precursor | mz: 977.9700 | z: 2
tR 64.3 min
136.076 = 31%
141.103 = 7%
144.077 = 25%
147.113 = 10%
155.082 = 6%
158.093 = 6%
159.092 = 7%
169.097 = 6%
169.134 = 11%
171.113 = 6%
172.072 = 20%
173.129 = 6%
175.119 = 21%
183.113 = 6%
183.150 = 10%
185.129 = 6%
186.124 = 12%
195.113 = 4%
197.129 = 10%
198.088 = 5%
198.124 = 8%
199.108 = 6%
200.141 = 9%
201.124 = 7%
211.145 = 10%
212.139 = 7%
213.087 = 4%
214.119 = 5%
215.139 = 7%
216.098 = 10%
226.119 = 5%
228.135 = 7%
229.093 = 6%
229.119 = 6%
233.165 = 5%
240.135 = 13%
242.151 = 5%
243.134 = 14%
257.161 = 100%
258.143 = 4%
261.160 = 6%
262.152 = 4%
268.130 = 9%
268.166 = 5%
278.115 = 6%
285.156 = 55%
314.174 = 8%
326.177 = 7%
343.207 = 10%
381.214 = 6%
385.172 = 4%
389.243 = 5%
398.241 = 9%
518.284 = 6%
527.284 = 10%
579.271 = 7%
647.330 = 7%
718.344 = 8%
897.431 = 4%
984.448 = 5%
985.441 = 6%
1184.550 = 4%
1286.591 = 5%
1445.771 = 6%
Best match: [Carbamidomethyl]-NILEAAFNTNYEEIEK
Probability: 85%
Mods: carbamidomethylation on the N-terminus
Calculated monoisotopic mass: 1953.9320 Da
Intensity explained: 54%
Backbone bonds with an ion: 9 of 15
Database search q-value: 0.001
Precursor neutral mass: 1953.925 Da
Order taken from the database: F7-Y11, I14-E15
Ions assigned:
136.08 → imm Y
144.08 → a1
147.11 → y1
172.07 → b1
198.09 → NT-H2O internal
215.14 → LE-CO internal
216.10 → NT internal
243.13 → LE internal
257.16 → a2
258.14 → y2-H2O
268.13 → b2-NH3
278.12 → NY internal
285.16 → b2
314.17 → LEA internal
381.21 → b3-NH3
389.24 → y3
398.24 → b3
518.28 → y4
527.28 → b4
647.33 → y5
1286.59 → y10

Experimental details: Digestion protease: trypsin. These are HCD spectra.